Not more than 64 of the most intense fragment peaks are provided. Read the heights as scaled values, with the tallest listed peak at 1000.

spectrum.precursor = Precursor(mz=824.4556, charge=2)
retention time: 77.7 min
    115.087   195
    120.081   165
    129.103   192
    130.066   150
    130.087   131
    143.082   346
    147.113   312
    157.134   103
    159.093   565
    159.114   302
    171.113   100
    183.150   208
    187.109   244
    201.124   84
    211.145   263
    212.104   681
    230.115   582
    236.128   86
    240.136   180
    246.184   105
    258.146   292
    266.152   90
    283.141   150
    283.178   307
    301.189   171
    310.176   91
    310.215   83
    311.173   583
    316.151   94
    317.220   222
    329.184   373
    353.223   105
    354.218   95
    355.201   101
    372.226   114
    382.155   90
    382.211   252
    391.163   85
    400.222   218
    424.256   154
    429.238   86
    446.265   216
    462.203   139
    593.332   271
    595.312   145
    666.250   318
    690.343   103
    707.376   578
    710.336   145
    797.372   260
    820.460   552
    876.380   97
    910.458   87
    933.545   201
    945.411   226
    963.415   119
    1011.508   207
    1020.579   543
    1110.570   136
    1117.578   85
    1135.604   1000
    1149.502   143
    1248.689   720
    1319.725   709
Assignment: AASVALDSLINFEAVK, probability 99%
Mods: none; Molecular formula: C74H122N18O24; Theoretical neutral mass: 1646.8879 Da; Error: +5.3 ppm; Explained intensity: 71%; Bonds covered: 14 of 15; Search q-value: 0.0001; From protein: Iron-sulfur clusters transporter ATM1, mitochondrial (ATM1, P40416); Position in protein: 294-309; Species: Saccharomyces cerevisiae; Measured neutral mass: 1646.897 Da; Stretches of unproven order: none
Explained peaks:
a2	115.087
imm. F	120.081
y1-H2O	129.103
y1-NH3	130.087
b2	143.082
y1	147.113
internal SV-CO	159.114
internal VA	171.113
internal SV	187.109
internal SL	201.124
b3-H2O	212.104
b3	230.115
internal ASV-H2O	240.136
y2	246.184
internal ASV	258.146
a4	301.189
b4-H2O	311.173
internal LDS	316.151
y3	317.220
b4	329.184
a5	372.226
b5-H2O	382.211
internal NFE	391.163
b5	400.222
y4-NH3	429.238
y4	446.265
internal NFEA	462.203
y5	593.332
y6-NH3	690.343
y6	707.376
y7	820.460
y8	933.545
y9	1020.579
y10	1135.604
y11	1248.689
y12	1319.725

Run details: Sampled organism(s): Saccharomyces cerevisiae. Conditions of this sample: material: mitochondria; genotype: wild type; method: Orbitrap Exploris 480, DDA positive mode. The sample was digested using trypsin. Ion dissociation was performed by HCD.